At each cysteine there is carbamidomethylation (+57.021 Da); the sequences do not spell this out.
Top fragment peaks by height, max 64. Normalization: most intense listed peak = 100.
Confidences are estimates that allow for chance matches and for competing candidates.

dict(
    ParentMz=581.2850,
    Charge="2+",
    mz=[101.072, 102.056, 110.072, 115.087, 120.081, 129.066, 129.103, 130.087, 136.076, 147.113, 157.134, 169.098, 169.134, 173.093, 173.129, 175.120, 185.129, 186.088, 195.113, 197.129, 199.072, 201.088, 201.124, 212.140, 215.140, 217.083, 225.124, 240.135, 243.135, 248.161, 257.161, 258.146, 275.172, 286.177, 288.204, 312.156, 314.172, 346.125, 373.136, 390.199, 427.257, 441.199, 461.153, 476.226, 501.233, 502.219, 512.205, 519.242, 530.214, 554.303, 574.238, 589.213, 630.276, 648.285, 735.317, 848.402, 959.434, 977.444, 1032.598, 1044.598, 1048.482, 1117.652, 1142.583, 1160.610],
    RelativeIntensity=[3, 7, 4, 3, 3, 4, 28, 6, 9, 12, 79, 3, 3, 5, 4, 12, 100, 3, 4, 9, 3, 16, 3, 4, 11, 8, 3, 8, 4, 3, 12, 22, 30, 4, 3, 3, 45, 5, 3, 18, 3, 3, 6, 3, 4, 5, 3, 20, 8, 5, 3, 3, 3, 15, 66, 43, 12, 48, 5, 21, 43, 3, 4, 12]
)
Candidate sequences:
1. IAELSEEDQK (firm, 99%)
Modifications: none | Elemental formula: C48H80N12O21 | Bond coverage: 9 of 9 | Precursor neutral mass: 1160.555 Da | Residues whose order the peaks leave open: none
Assigned peaks: {"b2": 185.129, "a2": 157.134, "y6": 735.317, "y8": 977.444, "b3": 314.172, "y7": 848.402, "y9": 1048.482, "y2": 275.172, "y1-H2O": 129.103, "y2-NH3": 258.146, "y4": 519.242, "y3": 390.199, "internal-AE": 201.088, "y5": 648.285, "y1": 147.113, "y8-H2O": 959.434, "y2-H2O": 257.161, "internal-EL-CO": 215.140, "internal-SE": 217.083, "immonium E": 102.056, "internal-SEED": 461.153, "y1-NH3": 130.087, "y4-NH3": 502.219, "internal-AE-CO": 173.093, "internal-SEE": 346.125, "a3": 286.177, "internal-EL": 243.135, "internal-LS-CO": 173.129, "y4-H2O": 501.233, "internal-EL-H2O": 225.124, "internal-SE-H2O": 199.072, "immonium Q": 101.072, "y5-H2O": 630.276, "internal-LS": 201.124, "b4": 427.257, "internal-EDQ": 373.136}

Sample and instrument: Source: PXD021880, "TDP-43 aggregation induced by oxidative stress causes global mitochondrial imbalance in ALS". Organism of origin: Mus musculus. Enzymatic digestion was performed using trypsin. Instrument for these spectra: Q Exactive HF. Fragment peaks have been charge-reduced to 1+ wherever their charge could be determined.